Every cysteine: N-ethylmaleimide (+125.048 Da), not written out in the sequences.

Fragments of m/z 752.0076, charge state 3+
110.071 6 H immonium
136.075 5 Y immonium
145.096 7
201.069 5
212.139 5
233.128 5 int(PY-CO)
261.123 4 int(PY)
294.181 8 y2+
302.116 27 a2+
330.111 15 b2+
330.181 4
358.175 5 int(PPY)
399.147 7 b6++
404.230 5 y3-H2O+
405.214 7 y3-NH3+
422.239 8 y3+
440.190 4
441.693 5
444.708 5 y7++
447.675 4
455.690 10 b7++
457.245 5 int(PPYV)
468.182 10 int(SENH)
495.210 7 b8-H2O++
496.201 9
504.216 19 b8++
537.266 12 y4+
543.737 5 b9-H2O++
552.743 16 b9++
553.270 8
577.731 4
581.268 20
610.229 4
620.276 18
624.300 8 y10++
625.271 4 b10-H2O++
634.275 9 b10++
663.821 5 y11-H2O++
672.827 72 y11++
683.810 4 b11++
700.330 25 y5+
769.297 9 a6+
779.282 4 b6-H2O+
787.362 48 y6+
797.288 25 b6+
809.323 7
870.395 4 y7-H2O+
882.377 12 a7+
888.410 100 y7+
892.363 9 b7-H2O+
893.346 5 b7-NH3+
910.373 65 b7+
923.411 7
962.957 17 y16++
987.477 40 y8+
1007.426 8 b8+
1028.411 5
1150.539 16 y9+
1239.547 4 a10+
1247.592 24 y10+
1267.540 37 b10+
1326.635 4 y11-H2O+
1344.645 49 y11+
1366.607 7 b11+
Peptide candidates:
* TCSENHLPPYVTSYDQFK | secure
Mods: only the fixed ones; Theoretical neutral mass: 2253.0048 Da; Precursor mass error: -1.7 ppm; Intensity explained: 88%; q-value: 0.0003; Residues the ladder does not order: T1-C2, S3-H6, F17-K18

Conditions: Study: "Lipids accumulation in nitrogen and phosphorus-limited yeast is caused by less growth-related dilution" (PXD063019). The study covers Yarrowia lipolytica and Rhodotorula toruloides. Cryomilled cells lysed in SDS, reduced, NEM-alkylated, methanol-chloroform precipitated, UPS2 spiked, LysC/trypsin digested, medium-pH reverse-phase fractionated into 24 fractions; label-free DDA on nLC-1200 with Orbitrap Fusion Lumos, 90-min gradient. Sample details: strain: IFO0880; material: cells; method: label-free data-dependent acquisition, Orbitrap Fusion Lumos. Digested with trypsin. Fragmentation mode: HCD.